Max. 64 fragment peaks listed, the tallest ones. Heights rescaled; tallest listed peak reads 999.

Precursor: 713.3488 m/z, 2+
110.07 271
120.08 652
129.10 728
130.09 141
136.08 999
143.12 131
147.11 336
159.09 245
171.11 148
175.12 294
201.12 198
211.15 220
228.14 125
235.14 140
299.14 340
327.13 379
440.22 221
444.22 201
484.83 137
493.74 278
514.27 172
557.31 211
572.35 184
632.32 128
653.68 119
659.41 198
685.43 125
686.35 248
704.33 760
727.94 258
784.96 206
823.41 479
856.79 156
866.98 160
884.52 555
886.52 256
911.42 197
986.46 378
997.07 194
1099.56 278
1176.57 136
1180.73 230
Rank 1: YYLYHELGPDR
Match probability: 0.99
Modified residues: none
Calculated mass: 1424.6725 Da
Precursor mass error: +7.4 ppm
Intensity explained: 48%
Backbone bonds with an ion: 7 of 10
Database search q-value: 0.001
Protein: Heterodisulfide reductase (GFC01_12475, A0A6N7ISK2)
Observed mass: 1424.683 Da
Peak identities: imm(H) = 110.07, imm(Y) = 136.08, int LG-CO = 143.12, int LG = 171.11, y1 = 175.12, a2 = 299.14, b2 = 327.13, b3 = 440.22, y4 = 444.22, y8++ = 493.74, y5 = 557.31, y6 = 686.35, parent-H2O++ = 704.33, y7 = 823.41, y8 = 986.46, y9 = 1099.56

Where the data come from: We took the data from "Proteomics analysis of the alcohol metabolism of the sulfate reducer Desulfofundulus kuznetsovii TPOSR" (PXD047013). The specimen is from Desulfofundulus sp. TPOSR. Conditions of this sample: strain: TPOSR (DSM 110707); genome: GCF_011393055.1; material: cells; treatment: lactate (20 mM) as electron donor; time: mid-exponential phase. The sample was digested using trypsin. Spectra were recorded on Orbitrap Exploris 480 using HCD fragmentation.